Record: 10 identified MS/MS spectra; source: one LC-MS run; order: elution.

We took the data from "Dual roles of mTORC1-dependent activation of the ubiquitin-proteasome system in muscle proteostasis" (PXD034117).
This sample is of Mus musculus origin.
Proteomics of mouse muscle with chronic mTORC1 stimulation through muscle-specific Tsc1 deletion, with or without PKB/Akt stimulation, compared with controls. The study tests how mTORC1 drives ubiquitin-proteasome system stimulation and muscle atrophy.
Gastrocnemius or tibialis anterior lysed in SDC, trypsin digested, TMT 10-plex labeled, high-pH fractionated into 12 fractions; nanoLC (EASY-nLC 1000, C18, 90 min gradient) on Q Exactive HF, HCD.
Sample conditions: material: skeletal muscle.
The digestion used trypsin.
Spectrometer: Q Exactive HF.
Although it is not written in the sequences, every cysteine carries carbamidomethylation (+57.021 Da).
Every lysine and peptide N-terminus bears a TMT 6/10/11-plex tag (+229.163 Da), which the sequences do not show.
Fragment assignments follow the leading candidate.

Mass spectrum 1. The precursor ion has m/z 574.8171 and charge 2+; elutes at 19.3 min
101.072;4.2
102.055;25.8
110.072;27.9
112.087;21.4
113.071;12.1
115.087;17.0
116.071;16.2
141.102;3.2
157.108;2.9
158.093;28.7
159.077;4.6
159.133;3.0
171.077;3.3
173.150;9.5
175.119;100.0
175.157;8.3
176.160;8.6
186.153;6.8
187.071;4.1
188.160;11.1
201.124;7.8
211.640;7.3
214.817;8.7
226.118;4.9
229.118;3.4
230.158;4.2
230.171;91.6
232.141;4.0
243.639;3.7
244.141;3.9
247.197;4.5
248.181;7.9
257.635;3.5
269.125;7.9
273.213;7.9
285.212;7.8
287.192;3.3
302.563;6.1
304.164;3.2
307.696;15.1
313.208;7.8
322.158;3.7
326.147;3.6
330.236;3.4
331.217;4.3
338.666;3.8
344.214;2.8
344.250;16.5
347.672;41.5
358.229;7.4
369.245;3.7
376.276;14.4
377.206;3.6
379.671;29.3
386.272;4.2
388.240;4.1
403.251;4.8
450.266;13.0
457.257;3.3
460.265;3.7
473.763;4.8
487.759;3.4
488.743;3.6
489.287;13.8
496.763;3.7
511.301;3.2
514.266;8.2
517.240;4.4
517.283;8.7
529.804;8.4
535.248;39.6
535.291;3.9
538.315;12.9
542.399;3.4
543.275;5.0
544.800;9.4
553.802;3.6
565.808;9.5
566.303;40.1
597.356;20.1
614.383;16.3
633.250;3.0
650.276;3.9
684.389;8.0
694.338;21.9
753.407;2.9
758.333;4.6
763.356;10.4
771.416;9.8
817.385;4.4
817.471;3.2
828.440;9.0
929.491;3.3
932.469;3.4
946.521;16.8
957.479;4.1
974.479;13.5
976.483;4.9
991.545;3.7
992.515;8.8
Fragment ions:
* 102.055 = Imm-E
* 112.087 = Imm-R-NH3
* 157.108 = y1-H2O
* 158.093 = y1-NH3
* 175.119 = y1
* 230.171 = whole tag
* 304.164 = y2
* 386.272 = b1
* 487.759 = b7²⁺
* 517.240 = y5-H2O
* 535.248 = y5
* 565.808 = precursor-H2O²⁺
* 566.303 = precursor-NH3²⁺
* 597.356 = b3-NH3
* 614.383 = b3
* 633.250 = y6-NH3
* 650.276 = y6
* 684.389 = b4-NH3
* 763.356 = y7
* 771.416 = b5-NH3
* 828.440 = b6-NH3
* 957.479 = b7-NH3
Potential peptides:
1) RLDSSGER	95%
Explained intensity: 43% | Residues whose order the peaks leave open: S4-G6

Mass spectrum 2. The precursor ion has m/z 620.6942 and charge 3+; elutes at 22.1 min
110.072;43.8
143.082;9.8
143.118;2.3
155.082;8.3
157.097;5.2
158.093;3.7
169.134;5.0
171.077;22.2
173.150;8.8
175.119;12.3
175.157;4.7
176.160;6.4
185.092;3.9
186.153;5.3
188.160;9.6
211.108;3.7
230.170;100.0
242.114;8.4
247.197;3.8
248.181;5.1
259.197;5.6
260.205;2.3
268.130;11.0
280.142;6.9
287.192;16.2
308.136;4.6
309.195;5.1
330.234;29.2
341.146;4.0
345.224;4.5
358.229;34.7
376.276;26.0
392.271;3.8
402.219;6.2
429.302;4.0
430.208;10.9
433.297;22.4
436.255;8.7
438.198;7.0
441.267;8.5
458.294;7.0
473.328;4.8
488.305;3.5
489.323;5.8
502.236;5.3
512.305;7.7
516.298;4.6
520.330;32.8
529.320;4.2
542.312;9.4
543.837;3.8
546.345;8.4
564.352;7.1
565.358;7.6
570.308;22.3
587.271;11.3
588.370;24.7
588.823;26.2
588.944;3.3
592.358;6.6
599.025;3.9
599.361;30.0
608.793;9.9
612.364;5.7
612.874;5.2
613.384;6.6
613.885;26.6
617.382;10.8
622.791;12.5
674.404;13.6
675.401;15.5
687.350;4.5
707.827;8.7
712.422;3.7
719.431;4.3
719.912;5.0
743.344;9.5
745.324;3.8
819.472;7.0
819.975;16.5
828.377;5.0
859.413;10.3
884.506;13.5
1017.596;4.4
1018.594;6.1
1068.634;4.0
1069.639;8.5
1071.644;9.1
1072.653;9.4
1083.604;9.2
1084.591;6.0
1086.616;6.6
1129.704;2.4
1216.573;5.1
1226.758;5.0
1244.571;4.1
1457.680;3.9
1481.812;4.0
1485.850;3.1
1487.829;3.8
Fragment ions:
* 230.170 = whole tag
* 259.197 = a1
* 287.192 = b1
* 330.234 = a2
* 358.229 = b2
* 376.276 = y1
* 441.267 = b3-CH4SO
* 565.358 = y6²⁺
* 570.308 = b4-CH4SO
* 599.361 = precursor-CH4SO³⁺
* 613.885 = y7²⁺
* 675.401 = y4
* 1129.704 = y6
* 1226.758 = y7
Potential peptides:
1) GAM(+15.99)EPPKGNQK	98%
Explained intensity: 32% | Residues whose order the peaks leave open: M3-E4, P6-K7, G8-Q10

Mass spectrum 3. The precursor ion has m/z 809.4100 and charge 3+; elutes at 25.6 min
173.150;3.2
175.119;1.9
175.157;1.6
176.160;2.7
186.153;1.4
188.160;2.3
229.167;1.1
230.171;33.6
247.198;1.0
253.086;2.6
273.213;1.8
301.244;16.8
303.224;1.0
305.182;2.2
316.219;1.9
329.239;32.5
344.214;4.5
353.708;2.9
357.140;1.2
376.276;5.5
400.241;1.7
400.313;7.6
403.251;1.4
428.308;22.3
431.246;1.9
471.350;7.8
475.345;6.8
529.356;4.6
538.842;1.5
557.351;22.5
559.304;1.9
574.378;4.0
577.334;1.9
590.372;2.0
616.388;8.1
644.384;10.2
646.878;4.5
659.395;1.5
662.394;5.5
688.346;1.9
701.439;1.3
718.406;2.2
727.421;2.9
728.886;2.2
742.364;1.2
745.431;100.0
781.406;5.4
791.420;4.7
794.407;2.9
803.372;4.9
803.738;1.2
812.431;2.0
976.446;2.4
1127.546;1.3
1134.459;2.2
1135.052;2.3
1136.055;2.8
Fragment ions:
* 230.171 = whole tag
* 316.219 = a1
* 344.214 = b1
* 376.276 = y1
* 403.251 = a2
* 431.246 = b2
* 475.345 = y2
* 538.842 = y5²⁺
* 559.304 = b3
* 590.372 = y3
* 646.878 = y7²⁺
* 688.346 = b4
* 803.372 = b5
* 803.738 = precursor-NH3³⁺
* 812.431 = y10²⁺
* 976.446 = b13²⁺
Potential peptides:
1) NSQEDSEDSEEKDVK	90%
Explained intensity: 20% | Residues whose order the peaks leave open: S6-D8, S9-E10, E11-K12

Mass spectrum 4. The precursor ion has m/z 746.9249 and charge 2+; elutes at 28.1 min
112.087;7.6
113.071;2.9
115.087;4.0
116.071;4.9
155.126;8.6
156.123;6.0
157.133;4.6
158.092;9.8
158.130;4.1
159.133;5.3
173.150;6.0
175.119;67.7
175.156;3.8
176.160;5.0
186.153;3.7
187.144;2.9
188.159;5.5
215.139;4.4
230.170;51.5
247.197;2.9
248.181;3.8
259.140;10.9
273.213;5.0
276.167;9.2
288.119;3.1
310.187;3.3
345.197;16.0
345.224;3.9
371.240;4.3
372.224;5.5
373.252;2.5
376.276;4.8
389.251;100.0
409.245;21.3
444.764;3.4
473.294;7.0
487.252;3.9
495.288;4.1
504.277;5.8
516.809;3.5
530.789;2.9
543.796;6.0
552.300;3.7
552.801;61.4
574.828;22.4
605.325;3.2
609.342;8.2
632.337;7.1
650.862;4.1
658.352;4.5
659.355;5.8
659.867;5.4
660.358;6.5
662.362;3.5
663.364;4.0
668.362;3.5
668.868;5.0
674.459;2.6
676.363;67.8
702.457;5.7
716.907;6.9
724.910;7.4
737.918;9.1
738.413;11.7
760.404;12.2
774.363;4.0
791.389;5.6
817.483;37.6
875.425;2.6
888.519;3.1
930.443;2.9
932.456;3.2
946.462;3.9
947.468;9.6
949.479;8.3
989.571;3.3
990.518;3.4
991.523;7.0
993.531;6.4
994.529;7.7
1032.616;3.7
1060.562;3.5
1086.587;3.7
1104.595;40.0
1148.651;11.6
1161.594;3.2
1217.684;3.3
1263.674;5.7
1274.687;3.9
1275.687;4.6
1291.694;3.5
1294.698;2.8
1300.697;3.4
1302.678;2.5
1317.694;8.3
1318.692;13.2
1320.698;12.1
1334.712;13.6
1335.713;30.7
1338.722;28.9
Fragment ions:
* 112.087 = Imm-R-NH3
* 158.092 = y1-NH3
* 175.119 = y1
* 187.144 = internal LT-CO
* 215.139 = internal LT
* 230.170 = whole tag
* 259.140 = y2-NH3
* 276.167 = y2
* 288.119 = internal DAT
* 345.197 = b1
* 371.240 = y3-H2O
* 372.224 = y3-NH3
* 389.251 = y3
* 444.764 = b4²⁺
* 473.294 = internal KD
* 487.252 = y4-NH3
* 495.288 = b5²⁺
* 504.277 = y4
* 543.796 = b6-H2O²⁺
* 552.801 = b6²⁺
* 574.828 = y8²⁺
* 605.325 = y5
* 609.342 = b7²⁺
* 650.862 = b8-H2O²⁺
* 658.352 = y6-H2O
* 659.867 = b8²⁺
* 674.459 = a2
* 676.363 = y6
* 702.457 = b2
* 737.918 = precursor-H2O²⁺
* 738.413 = precursor-NH3²⁺
* 774.363 = y7-NH3
* 791.389 = y7
* 817.483 = b3
* 888.519 = b4
* 989.571 = b5
* 1086.587 = b6-H2O
* 1104.595 = b6
* 1148.651 = y8
* 1217.684 = b7
Potential peptides:
1) DKDATDLTR	99%
Explained intensity: 63% | Residues whose order the peaks leave open: none

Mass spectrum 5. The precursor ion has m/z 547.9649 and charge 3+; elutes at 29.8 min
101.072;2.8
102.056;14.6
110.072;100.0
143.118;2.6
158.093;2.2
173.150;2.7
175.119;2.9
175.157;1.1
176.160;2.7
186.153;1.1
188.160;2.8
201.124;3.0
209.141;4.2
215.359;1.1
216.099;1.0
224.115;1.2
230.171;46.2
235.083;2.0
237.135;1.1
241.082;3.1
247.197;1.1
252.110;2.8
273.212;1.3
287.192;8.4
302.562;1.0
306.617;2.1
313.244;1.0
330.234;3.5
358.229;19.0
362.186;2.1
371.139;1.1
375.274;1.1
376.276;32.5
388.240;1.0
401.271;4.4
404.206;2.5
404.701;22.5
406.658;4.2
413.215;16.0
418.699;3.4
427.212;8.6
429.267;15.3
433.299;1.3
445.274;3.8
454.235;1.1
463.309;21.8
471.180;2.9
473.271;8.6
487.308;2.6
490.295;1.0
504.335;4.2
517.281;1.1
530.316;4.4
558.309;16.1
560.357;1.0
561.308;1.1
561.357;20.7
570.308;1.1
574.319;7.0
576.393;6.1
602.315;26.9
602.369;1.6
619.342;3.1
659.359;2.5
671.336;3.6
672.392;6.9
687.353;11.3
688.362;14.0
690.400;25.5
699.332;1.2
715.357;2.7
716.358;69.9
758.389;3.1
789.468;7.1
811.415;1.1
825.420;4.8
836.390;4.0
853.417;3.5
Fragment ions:
* 101.072 = Imm-Q
* 102.056 = Imm-E
* 110.072 = Imm-H
* 209.141 = internal HV-CO
* 224.115 = internal NH-CO
* 230.171 = whole tag
* 237.135 = internal HV
* 252.110 = internal NH
* 287.192 = b1
* 376.276 = y1
* 418.699 = b5-NH3²⁺
* 427.212 = b5²⁺
* 445.274 = a2
* 473.271 = b2
* 487.308 = y2-NH3
* 504.335 = y2
* 561.357 = y3
* 574.319 = a3
* 602.315 = b3
* 672.392 = y4-H2O
* 688.362 = a4
* 690.400 = y4
* 699.332 = b4-NH3
* 716.358 = b4
* 789.468 = y5
* 825.420 = a5
* 836.390 = b5-NH3
* 853.417 = b5
Potential peptides:
1) GWENHVEGQK	99%
Explained intensity: 67% | Residues whose order the peaks leave open: none

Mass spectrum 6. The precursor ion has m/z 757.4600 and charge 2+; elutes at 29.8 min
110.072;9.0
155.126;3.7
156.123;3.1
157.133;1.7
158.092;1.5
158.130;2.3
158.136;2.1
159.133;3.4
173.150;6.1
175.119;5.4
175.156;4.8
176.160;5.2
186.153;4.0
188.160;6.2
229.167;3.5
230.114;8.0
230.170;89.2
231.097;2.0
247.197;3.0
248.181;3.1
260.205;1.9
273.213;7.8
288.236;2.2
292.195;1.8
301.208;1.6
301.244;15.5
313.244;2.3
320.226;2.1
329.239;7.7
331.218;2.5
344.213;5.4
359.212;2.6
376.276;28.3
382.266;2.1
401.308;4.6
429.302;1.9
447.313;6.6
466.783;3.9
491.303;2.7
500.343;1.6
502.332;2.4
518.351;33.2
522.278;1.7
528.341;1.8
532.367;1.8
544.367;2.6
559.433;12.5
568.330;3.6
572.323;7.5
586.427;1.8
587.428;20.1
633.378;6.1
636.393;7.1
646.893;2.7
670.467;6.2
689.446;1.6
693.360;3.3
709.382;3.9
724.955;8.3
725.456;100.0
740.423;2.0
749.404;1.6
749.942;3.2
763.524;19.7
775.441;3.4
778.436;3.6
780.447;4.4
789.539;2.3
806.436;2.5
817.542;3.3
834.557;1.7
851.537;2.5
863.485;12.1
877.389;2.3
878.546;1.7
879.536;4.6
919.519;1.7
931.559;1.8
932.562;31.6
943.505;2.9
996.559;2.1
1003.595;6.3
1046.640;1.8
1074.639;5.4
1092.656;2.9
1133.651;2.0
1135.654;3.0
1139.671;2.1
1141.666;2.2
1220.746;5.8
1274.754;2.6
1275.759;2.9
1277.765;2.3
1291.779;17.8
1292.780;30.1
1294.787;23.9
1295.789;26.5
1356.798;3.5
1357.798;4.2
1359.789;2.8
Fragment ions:
* 230.170 = whole tag
* 376.276 = y1
* 429.302 = y2-H2O
* 447.313 = y2
* 500.343 = y3-H2O
* 518.351 = y3
* 559.433 = a1
* 587.428 = b1
* 633.378 = y4
* 670.467 = b2-CH4SO
* 725.456 = precursor-CH4SO²⁺
* 780.447 = y5
* 863.485 = y6-CH4SO
* 932.562 = b4-CH4SO
* 996.559 = b4
* 1003.595 = b5-CH4SO
* 1074.639 = b6-CH4SO
Potential peptides:
1) KM(+15.99)FDAAK	90%
Explained intensity: 48% | Residues whose order the peaks leave open: none

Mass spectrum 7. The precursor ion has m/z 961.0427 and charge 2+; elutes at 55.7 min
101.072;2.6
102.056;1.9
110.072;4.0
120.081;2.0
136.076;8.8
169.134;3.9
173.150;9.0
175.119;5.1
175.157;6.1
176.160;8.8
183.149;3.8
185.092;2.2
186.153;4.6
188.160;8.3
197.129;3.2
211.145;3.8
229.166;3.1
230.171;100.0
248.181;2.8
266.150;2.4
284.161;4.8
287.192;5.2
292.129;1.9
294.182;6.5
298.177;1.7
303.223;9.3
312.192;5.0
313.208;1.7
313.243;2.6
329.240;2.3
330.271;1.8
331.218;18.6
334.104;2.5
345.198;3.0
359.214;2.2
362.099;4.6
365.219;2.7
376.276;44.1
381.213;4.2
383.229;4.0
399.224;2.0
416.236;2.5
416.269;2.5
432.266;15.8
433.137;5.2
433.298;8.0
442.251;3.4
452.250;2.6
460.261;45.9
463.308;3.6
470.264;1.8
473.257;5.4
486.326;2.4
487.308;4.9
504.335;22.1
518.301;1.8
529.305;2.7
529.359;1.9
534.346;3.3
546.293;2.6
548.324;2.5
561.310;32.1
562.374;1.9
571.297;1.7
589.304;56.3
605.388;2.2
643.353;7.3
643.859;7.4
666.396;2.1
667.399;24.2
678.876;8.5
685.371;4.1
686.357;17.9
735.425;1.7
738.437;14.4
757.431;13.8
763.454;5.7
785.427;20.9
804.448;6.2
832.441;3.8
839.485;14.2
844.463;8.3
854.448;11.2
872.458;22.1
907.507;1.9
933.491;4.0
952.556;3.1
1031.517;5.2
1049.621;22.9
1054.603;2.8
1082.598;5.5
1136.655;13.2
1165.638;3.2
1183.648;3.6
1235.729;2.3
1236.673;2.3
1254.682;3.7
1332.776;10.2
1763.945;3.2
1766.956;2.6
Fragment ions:
* 101.072 = Imm-Q
* 102.056 = Imm-E
* 136.076 = Imm-Y
* 169.134 = internal PV-CO
* 183.149 = internal PL-CO
* 185.092 = internal SP
* 197.129 = internal PV
* 211.145 = internal PL
* 230.171 = whole tag
* 266.150 = internal PVS-H2O
* 284.161 = internal PVS
* 292.129 = internal YQ
* 294.182 = internal PLT-H2O
* 298.177 = internal SPL
* 303.223 = a1
* 312.192 = internal PLT
* 331.218 = b1
* 376.276 = y1
* 381.213 = internal PVSP
* 383.229 = internal PLTA
* 399.224 = internal SPLT
* 432.266 = a2
* 442.251 = b2-H2O
* 460.261 = b2
* 486.326 = y2-H2O
* 487.308 = y2-NH3
* 504.335 = y2
* 546.293 = internal PLTAY
* 561.310 = a3
* 571.297 = b3-H2O
* 589.304 = b3
* 667.399 = y3
* 686.357 = b4
* 738.437 = y4
* 757.431 = a5
* 785.427 = b5
* 839.485 = y5
* 844.463 = a6
* 854.448 = b6-H2O
* 872.458 = b6
* 1049.621 = y7
* 1054.603 = a8
* 1082.598 = b8
* 1136.655 = y8
* 1165.638 = b9-H2O
* 1183.648 = b9
* 1235.729 = y9
* 1236.673 = b10-H2O
* 1254.682 = b10
* 1332.776 = y10
Potential peptides:
1) TEEPVSPLTAYQK	99%
Explained intensity: 76% | Residues whose order the peaks leave open: P7-L8
Likely interfering peptide: VSINDSGEYTCM(+15.99)AENSIGTAASK, 3+, precursor 960.47. Ions: b2 416.269, y2 463.308, b3 529.359, y3 534.346, y6 763.454, b8 1031.517

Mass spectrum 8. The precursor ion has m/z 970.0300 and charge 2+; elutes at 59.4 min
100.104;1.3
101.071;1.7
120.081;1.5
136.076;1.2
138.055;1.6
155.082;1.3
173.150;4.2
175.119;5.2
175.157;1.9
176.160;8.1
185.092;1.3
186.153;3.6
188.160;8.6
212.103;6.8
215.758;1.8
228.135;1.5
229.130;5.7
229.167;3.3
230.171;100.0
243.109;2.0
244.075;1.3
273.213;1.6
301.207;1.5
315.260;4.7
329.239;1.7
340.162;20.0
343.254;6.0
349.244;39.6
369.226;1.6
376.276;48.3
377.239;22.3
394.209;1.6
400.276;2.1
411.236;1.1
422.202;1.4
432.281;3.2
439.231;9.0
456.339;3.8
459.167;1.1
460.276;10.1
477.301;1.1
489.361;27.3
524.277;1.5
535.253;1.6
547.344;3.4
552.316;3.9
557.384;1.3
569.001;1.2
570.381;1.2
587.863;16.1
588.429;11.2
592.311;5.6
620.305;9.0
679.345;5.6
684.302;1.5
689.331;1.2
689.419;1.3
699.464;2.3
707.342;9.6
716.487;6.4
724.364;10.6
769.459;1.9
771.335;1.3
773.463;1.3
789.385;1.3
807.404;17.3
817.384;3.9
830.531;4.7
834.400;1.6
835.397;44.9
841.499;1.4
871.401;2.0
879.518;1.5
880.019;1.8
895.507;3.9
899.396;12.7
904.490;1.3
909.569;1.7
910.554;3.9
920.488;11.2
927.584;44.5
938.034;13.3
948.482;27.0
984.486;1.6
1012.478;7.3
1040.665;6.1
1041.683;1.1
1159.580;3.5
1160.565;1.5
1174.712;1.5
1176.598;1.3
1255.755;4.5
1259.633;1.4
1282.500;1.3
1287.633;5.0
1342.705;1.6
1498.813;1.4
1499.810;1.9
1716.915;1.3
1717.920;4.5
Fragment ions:
* 101.071 = Imm-Q
* 120.081 = Imm-F
* 230.171 = whole tag
* 340.162 = internal PNQ
* 349.244 = a1
* 376.276 = y1
* 377.239 = b1
* 439.231 = internal PNQV
* 460.276 = b2-CH4SO
* 489.361 = y2
* 524.277 = b2
* 552.316 = internal PNQVL
* 588.429 = y3
* 620.305 = b3-CH4SO
* 684.302 = b3
* 699.464 = y4-NH3
* 707.342 = b4-CH4SO
* 716.487 = y4
* 771.335 = b4
* 830.531 = y5
* 835.397 = b5-CH4SO
* 871.401 = a5
* 899.396 = b5
* 910.554 = y6-NH3
* 927.584 = y6
* 938.034 = precursor-CH4SO²⁺
* 948.482 = b6-CH4SO
* 984.486 = a6
* 1012.478 = b6
* 1040.665 = y7
* 1159.580 = b8-CH4SO
* 1255.755 = y9
* 1287.633 = b9-CH4SO
Potential peptides:
1) FM(+15.99)CSQLPNQVLK	99%
Explained intensity: 71% | Residues whose order the peaks leave open: none

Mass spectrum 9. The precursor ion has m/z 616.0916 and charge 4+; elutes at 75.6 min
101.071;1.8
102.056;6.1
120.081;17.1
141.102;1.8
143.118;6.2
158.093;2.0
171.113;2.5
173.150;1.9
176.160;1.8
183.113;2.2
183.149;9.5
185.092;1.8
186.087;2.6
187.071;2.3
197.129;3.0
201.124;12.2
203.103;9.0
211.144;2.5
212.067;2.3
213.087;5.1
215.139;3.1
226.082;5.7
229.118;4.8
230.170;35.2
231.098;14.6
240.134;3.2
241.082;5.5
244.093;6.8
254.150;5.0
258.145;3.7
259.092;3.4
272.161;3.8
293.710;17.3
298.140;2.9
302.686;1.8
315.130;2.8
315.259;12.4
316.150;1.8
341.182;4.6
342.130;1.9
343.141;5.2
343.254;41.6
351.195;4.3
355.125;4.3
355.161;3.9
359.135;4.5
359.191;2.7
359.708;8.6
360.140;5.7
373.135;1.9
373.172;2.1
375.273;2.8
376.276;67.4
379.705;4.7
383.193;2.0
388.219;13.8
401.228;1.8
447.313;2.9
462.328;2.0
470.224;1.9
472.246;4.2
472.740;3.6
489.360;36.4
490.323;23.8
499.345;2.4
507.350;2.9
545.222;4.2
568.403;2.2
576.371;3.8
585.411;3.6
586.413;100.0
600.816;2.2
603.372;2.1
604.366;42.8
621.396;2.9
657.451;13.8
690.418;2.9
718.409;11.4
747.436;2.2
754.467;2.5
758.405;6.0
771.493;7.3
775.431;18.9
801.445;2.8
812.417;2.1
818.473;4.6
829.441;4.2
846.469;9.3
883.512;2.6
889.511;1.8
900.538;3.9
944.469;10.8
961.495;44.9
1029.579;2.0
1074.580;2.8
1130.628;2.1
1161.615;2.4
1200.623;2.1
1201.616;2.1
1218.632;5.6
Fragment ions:
* 102.056 = Imm-E
* 120.081 = Imm-F
* 143.118 = internal GI-CO
* 158.093 = internal NA-CO
* 171.113 = internal GI
* 183.113 = internal LS-H2O
* 183.149 = internal PL-CO
* 186.087 = internal NA
* 187.071 = internal AD
* 197.129 = internal IT-H2O
* 201.124 = internal LS
* 203.103 = internal TE-CO
* 211.144 = internal PL
* 213.087 = internal TE-H2O
* 215.139 = internal IT
* 226.082 = internal EN-H2O
* 229.118 = internal DL
* 230.170 = whole tag
* 231.098 = internal TE
* 240.134 = internal LSG-H2O
* 241.082 = internal EE-H2O
* 244.093 = internal EN
* 254.150 = internal GIT-H2O
* 258.145 = internal LSG
* 259.092 = internal EE
* 272.161 = internal GIT
* 293.710 = y3²⁺
* 298.140 = internal DLS-H2O
* 315.130 = internal ENA
* 315.259 = a1
* 316.150 = internal DLS
* 342.130 = internal TEE-H2O
* 343.254 = b1
* 355.125 = internal EEN-H2O
* 359.191 = internal SGIT
* 360.140 = internal TEE
* 373.135 = internal EEN
* 373.172 = internal DLSG
* 376.276 = y1
* 462.328 = a2
* 489.360 = y2
* 490.323 = b2
* 568.403 = y3-H2O
* 576.371 = a3
* 586.413 = y3
* 604.366 = b3
* 657.451 = y4
* 690.418 = a4
* 718.409 = b4
* 747.436 = a5
* 754.467 = y5-NH3
* 758.405 = b5-NH3
* 771.493 = y5
* 775.431 = b5
* 818.473 = a6
* 829.441 = b6-NH3
* 846.469 = b6
* 883.512 = y6-NH3
* 900.538 = y6
* 944.469 = b7-NH3
* 961.495 = b7
* 1029.579 = y7
* 1074.580 = b8
* 1130.628 = y8
* 1161.615 = b9
* 1200.623 = b10-H2O
* 1201.616 = b10-NH3
* 1218.632 = b10
Potential peptides:
1) IFNNGADLSGITEENAPLK	99%
Explained intensity: 87% | Residues whose order the peaks leave open: none

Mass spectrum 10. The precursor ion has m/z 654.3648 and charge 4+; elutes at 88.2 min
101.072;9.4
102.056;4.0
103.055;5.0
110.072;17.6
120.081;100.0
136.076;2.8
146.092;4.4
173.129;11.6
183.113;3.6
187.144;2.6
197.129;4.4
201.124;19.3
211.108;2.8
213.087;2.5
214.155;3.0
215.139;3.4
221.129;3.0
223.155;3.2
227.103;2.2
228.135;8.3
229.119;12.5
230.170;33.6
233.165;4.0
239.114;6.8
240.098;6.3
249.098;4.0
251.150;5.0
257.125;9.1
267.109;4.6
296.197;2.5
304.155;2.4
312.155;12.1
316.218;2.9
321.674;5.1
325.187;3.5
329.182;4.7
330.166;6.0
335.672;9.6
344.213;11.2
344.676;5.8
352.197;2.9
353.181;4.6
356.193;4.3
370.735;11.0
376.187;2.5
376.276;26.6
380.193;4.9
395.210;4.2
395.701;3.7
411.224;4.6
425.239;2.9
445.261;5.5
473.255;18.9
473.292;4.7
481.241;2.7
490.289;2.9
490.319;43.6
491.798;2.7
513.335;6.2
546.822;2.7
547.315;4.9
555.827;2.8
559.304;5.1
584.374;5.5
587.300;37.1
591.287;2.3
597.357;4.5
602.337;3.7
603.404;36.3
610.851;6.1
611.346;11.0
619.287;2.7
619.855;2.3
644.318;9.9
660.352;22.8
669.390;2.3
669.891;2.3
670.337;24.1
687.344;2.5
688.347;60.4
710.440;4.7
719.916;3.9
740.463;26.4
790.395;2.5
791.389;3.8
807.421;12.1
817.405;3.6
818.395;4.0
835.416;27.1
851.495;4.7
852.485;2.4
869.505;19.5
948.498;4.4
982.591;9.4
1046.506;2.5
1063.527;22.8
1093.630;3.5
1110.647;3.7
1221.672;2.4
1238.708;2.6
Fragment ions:
* 101.072 = Imm-Q
* 102.056 = Imm-E
* 110.072 = Imm-H
* 120.081 = Imm-F
* 173.129 = internal TV-CO
* 183.113 = internal TV-H2O
* 187.144 = internal LT-CO
* 197.129 = internal LT-H2O
* 201.124 = internal TV
* 215.139 = internal LT
* 223.155 = internal HL-CO
* 228.135 = internal VQ
* 229.119 = internal LD
* 230.170 = whole tag
* 239.114 = internal EH-CO
* 249.098 = internal EH-H2O
* 251.150 = internal HL
* 257.125 = internal QQ
* 267.109 = internal EH
* 312.155 = internal DLT-H2O
* 316.218 = a1
* 329.182 = internal TVQ
* 330.166 = internal DLT
* 344.213 = b1
* 356.193 = internal VQQ
* 370.735 = y4²⁺
* 376.187 = internal FLD
* 376.276 = y1
* 380.193 = internal IEH
* 445.261 = a2
* 473.255 = b2
* 473.292 = y2-NH3
* 490.319 = y2
* 491.798 = y6²⁺
* 546.822 = y7-H2O²⁺
* 547.315 = y7-NH3²⁺
* 555.827 = y7²⁺
* 559.304 = a3
* 587.300 = b3
* 603.404 = y3
* 610.851 = y8-H2O²⁺
* 611.346 = y8-NH3²⁺
* 619.855 = y8²⁺
* 660.352 = a4
* 669.390 = y9²⁺
* 669.891 = y9²⁺ isotope
* 670.337 = b4-H2O
* 688.347 = b4
* 719.916 = y10²⁺
* 740.463 = y4
* 807.421 = a5
* 817.405 = b5-H2O
* 818.395 = b5-NH3
* 835.416 = b5
* 851.495 = y5-H2O
* 852.485 = y5-NH3
* 869.505 = y5
* 948.498 = b6
* 982.591 = y6
* 1046.506 = b7-NH3
* 1063.527 = b7
* 1093.630 = y7-NH3
* 1110.647 = y7
* 1221.672 = y8-NH3
* 1238.708 = y8
Potential peptides:
1) NENTFLDLTVQQIEHLNK	99%
Explained intensity: 85% | Residues whose order the peaks leave open: none